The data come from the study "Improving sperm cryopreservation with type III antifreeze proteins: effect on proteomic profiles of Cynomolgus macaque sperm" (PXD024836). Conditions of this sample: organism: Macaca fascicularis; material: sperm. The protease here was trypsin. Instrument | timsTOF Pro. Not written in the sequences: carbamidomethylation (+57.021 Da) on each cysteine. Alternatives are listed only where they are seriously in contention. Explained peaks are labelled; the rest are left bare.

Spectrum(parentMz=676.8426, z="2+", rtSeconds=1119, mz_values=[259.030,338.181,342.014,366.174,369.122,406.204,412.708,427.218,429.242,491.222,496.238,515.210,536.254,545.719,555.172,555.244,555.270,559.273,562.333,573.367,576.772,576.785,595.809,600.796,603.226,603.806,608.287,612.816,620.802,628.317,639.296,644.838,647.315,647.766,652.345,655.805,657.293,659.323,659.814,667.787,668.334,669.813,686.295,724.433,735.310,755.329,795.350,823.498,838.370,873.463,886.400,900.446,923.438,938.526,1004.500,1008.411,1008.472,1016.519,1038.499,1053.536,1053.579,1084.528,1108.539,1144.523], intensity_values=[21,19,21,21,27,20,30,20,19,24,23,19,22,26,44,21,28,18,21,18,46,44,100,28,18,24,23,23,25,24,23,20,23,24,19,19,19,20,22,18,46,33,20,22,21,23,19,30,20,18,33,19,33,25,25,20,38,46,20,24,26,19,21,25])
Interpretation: no confident match